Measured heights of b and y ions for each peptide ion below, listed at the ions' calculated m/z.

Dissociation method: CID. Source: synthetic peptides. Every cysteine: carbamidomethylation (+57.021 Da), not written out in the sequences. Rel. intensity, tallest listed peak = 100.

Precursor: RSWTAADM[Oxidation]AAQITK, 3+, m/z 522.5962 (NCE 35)
147.113	2	y1
181.126	1	y3^2+
244.140	2	b2
245.155	2	y4^2+
248.160	25	y2
266.137	1	b4^2+
301.656	3	b5^2+
316.192	6	y6^2+
337.174	10	b6^2+
361.245	26	y3
389.710	24	y7^2+
394.688	7	b7^2+
430.220	8	b3
447.223	30	y8^2+
468.206	67	b8^2+
482.742	44	y9^2+
489.303	51	y4
503.724	100	b9^2+
531.267	10	b4
539.243	25	b10^2+
560.340	59	y5
568.784	6	y11^2+
602.305	62	b5
603.272	51	b11^2+
631.377	45	y6
659.814	68	b12^2+
673.342	30	b6
705.340	4	y13^2+
710.338	74	b13^2+
778.413	10	y7
788.369	18	b7
893.440	9	y8
935.404	3	b8
964.477	4	y9
1006.441	2	b9
1035.514	1	y10
1077.478	1	b10
1205.537	1	b11

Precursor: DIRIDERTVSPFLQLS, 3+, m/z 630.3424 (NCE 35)
193.113	1	b3^2+
219.134	5	y2
229.118	1	b2
347.193	2	y3
385.219	1	b3
449.741	1	b7^2+
460.277	1	y4
498.303	1	b4
500.265	1	b8^2+
574.327	1	y10^2+
593.315	4	b10^2+
613.330	7	b5
638.848	1	y11^2+
641.841	1	b11^2+
696.362	1	y12^2+
704.398	3	y6
715.375	13	b12^2+
742.373	1	b6
752.904	1	y13^2+
771.917	36	b13^2+
791.430	2	y7
830.954	1	y14^2+
835.947	100	b14^2+
887.497	1	y15^2+
890.498	1	y8
892.489	17	b15^2+
898.474	1	b7
991.546	1	y9
999.522	1	b8
1098.590	1	b9
1147.647	1	y10
1185.622	1	b10

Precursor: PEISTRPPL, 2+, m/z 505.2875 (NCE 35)
227.103	34	b2
229.155	3	y2
292.182	1	y5^2+
326.207	12	y3
340.187	15	b3
391.214	1	b7^2+
392.240	10	y7^2+
427.219	9	b4
439.740	100	b8^2+
456.761	2	y8^2+
482.309	25	y4
528.266	2	b5
583.356	21	y5
670.388	37	y6
684.367	10	b6
781.420	1	b7
783.472	49	y7
878.473	13	b8
912.515	6	y8

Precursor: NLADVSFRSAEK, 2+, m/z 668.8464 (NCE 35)
228.134	25	b2
276.155	5	y2
299.171	12	b3
347.193	1	y3
369.201	3	y6^2+
412.717	3	y7^2+
414.198	26	b4
434.225	9	y4
452.238	1	b8^2+
462.251	27	y8^2+
513.267	9	b5
519.764	16	y9^2+
531.272	3	b10^2+
555.283	100	y10^2+
590.326	18	y5
595.794	6	b11^2+
600.299	5	b6
611.825	31	y11^2+
737.394	21	y6
747.367	2	b7
824.426	76	y7
903.468	12	b8
923.495	78	y8
990.500	10	b9
1038.521	55	y9
1061.537	23	b10
1109.559	64	y10
1190.580	53	b11
1222.643	1	y11

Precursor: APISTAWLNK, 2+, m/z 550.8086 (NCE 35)
169.097	7	b2
261.156	8	y2
282.181	13	b3
316.182	1	y5^2+
366.706	1	y6^2+
369.213	7	b4
374.240	11	y3
410.222	1	y7^2+
466.764	5	y8^2+
470.261	5	b5
515.290	100	y9^2+
541.298	22	b6
560.319	19	y4
631.356	23	y5
727.377	5	b7
732.404	28	y6
819.436	88	y7
840.461	8	b8
932.520	39	y8
954.504	4	b9
1029.573	2	y9

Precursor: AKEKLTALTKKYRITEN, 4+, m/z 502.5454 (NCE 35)
153.097	1	b4^3+
165.095	1	b3^2+
200.139	31	b2
229.142	3	b4^2+
248.153	1	b7^3+
262.103	3	y2
285.684	33	b5^2+
285.848	33	b8^3+
308.503	1	y7^3+
319.531	1	b9^3+
329.182	18	b3
336.208	21	b6^2+
351.201	2	y8^3+
363.151	8	y3
371.727	20	b7^2+
384.884	4	y9^3+
398.203	2	y6^2+
422.579	18	y10^3+
428.269	14	b8^2+
446.258	14	y11^3+
457.277	35	b4
459.282	14	b12^3+
462.251	42	y7^2+
476.235	42	y4
478.792	15	b9^2+
511.315	20	b13^3+
517.635	40	y13^3+
526.298	19	y8^2+
542.840	16	b10^2+
549.010	29	b14^3+
560.333	25	y14^3+
570.361	27	b5
576.822	82	y9^2+
582.693	61	b15^3+
606.887	12	b11^2+
632.336	90	y5
633.364	99	y10^2+
646.046	70	y16^3+
668.883	81	y11^2+
671.409	13	b6
688.419	9	b12^2+
719.407	100	y12^2+
742.446	13	b7
766.470	8	b13^2+
775.949	46	y13^2+
795.400	37	y6
823.012	2	b14^2+
855.530	9	b8
873.535	5	b15^2+
904.517	3	y15^2+
923.495	11	y7
956.578	11	b9
1051.589	1	y8
1084.672	3	b10
1152.637	1	y9

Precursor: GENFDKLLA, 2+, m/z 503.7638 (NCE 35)
187.071	3	b2
203.139	7	y2
280.176	1	y5^2+
301.114	2	b3
316.223	1	y3
346.156	1	b6^2+
402.698	5	b7^2+
410.732	8	y7^2+
444.318	1	y4
448.183	4	b4
459.240	100	b8^2+
475.253	1	y8^2+
559.345	9	y5
563.210	3	b5
691.305	3	b6
706.413	5	y6
804.389	29	b7
820.456	9	y7
917.473	15	b8

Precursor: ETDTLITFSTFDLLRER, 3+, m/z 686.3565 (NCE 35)
231.098	1	b2
287.177	1	y4^2+
304.162	1	y2
343.719	1	y5^2+
346.124	1	b3
401.233	1	y6^2+
447.172	1	b4
460.263	1	y3
474.767	1	y7^2+
525.291	6	y8^2+
560.256	2	b5
568.807	8	y9^2+
573.347	1	y4
642.341	14	y10^2+
673.340	2	b6
692.865	20	y11^2+
749.407	100	y12^2+
774.388	4	b7
801.458	1	y6
805.949	28	y13^2+
856.473	5	y14^2+
877.454	1	b15^2+
913.986	9	y15^2+
921.456	1	b8
941.975	1	b16^2+
948.526	1	y7
964.510	1	y16^2+
1008.488	1	b9
1049.574	1	y8
1109.536	1	b10
1136.606	1	y9
1256.604	1	b11

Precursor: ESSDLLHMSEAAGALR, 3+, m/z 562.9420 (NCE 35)
175.119	1	y1
180.124	1	y3^2+
217.082	1	b2
244.153	4	y5^2+
279.672	4	y6^2+
288.203	6	y2
304.114	1	b3
344.193	2	y7^2+
359.240	8	y3
387.709	1	y8^2+
416.262	100	y4
419.141	1	b4
453.229	2	y9^2+
457.208	2	b8^2+
487.299	32	y5
500.724	2	b9^2+
521.759	7	y10^2+
558.336	12	y6
578.301	16	y11^2+
600.764	9	b11^2+
634.843	5	y12^2+
636.282	18	b12^2+
645.309	2	b6
664.793	2	b13^2+
687.378	7	y7
692.356	3	y13^2+
700.312	2	b14^2+
735.872	10	y14^2+
756.854	3	b15^2+
774.410	2	y8
779.388	1	y15^2+
782.368	1	b7
905.451	1	y9
913.408	1	b8
1000.440	1	b9
1129.483	1	b10

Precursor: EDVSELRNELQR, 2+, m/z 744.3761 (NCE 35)
245.077	1	b2
303.178	1	y2
344.145	1	b3
408.228	1	y6^2+
415.206	1	b7^2+
416.262	6	y3
431.177	1	b4
464.770	13	y7^2+
472.228	1	b8^2+
529.291	1	y8^2+
545.304	1	y4
560.220	1	b5
572.807	2	y9^2+
593.291	1	b10^2+
622.341	100	y10^2+
657.320	1	b11^2+
659.347	5	y5
673.304	1	b6
679.855	11	y11^2+
815.448	1	y6
829.405	2	b7
928.532	1	y7
943.448	1	b8
1057.575	1	y8
1072.491	6	b9
1144.607	1	y9
1185.575	2	b10
1243.675	1	y10
1313.633	4	b11